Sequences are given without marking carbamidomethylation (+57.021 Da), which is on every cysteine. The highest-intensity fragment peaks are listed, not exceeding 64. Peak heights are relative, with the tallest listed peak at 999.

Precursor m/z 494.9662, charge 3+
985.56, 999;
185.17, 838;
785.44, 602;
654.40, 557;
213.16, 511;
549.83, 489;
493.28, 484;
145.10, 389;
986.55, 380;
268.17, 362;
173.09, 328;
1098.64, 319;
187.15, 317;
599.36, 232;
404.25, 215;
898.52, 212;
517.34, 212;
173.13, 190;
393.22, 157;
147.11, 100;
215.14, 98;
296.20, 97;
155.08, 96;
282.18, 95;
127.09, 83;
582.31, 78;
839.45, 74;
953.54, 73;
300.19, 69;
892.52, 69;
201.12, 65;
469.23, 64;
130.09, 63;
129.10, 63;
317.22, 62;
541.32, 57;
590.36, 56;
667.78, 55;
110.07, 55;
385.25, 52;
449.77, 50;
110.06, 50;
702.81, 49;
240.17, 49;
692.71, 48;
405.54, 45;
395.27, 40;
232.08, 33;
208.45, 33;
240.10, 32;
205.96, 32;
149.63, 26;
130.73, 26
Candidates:
* ATIVLSIMHLSGIK: 99%
Modified residues: none
Molecular formula: C67H119N17O18S
Theoretical neutral mass: 1481.8640 Da
Intensity explained: 84%
Source protein: Protein FAM8A1 (FAM8A1, Q9UBU6)
Location: 265-278
Residues the ladder does not order: A1-T2, G12-I13
Peak annotations: y1 (147.11), y3 (317.22), y4 (404.25), y5 (517.34), y6 (654.40), y7 (785.44), y7(2+) (393.22), y8 (898.52), y8(2+) (449.77), y9 (985.56), y9(2+) (493.28), y10 (1098.64), y10(2+) (549.83), y11(2+) (599.36), b2 (173.09), b4 (385.25), y1-H2O (129.10), y1-NH3 (130.09), y3-NH3 (300.19), y11-H2O(2+) (590.36), b2-H2O (155.08), b3-H2O (268.17), a2 (145.10), internal-LS-CO (173.13), internal-IV-CO (185.17), internal-TI-CO (187.15), internal-LS (201.12), internal-IV (213.16), internal-TI (215.14), internal-SIMH (469.23), Imm-H (110.07)

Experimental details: The analysed material came from Homo sapiens. The digestion used trypsin. Fragmentation technique: HCD.